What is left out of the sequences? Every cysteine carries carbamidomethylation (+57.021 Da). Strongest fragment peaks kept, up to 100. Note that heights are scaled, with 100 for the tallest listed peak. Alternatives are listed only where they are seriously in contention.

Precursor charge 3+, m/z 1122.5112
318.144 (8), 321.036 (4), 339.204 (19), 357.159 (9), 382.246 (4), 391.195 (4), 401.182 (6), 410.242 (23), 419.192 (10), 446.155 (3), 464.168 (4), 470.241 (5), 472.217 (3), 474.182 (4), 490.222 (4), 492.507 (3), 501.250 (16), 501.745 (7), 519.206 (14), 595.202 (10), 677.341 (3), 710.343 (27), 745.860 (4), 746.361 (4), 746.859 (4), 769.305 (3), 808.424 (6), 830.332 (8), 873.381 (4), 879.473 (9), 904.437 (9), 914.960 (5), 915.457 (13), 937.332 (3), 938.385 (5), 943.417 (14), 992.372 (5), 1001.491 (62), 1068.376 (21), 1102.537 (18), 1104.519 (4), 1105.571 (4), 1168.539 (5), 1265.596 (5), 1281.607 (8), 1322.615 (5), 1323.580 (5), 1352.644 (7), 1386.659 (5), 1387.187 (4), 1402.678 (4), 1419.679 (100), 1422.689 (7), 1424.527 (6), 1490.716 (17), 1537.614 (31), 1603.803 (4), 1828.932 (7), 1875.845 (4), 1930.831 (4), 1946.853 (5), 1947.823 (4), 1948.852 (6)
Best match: MMSGGMPGMGMPMQLPQIAPGYTPPMGQAAMAK
P(correct): 90%
Other possibilities: nothing close
Calculated mass: 3364.5101 Da | Share of listed intensity explained: 70% | Source protein: Signal recognition particle protein (ffh, Q1D2W0) | Residues: 477-509 | Protein's organism: Myxococcus xanthus | Precursor neutral mass: 3364.512 Da | Order not fixed by the main ion series: M1-G5, P7-G10, P12-Q14, P16-Q17, P25-K33
Explained peaks:
| m/z | ion |
|---|---|
| 1419.679 | y14 |
| 1001.491 | y10 |
| 1537.614 | b15 |
| 710.343 | y14(2+) |
| 410.242 | int PQIA |
| 1068.376 | b11 |
| 339.204 | int QLP |
| 1102.537 | y11 |
| 1490.716 | y15 |
| 501.250 | y10(2+) |
| 419.192 | int PGYT |
| 595.202 | b6 |
| 904.437 | y9 |
| 357.159 | int PMQ |
| 318.144 | int PGY |
| 1828.932 | y18 |
| 1424.527 | b14 |
| 1322.615 | y13 |
| 914.960 | y18(2+) |
| 1946.853 | b19 |
| 470.241 | int PMQL |
| 1265.596 | y12 |
| 1603.803 | y16 |
| 746.859 | y15(2+) 13C2 |
| 474.182 | int PGMGM |
| 464.168 | b5 |
| 746.361 | y15(2+) 13C |
| 745.860 | y15(2+) |
| 446.155 | b5-18 |
| 937.332 | b10 |

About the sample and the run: Origin (species): Myxococcus xanthus DK 1622. Sample conditions: strain: DK1622 background; material: cells. The digestion used trypsin. Fragmentation by HCD; spectra measured on Orbitrap Exploris 480.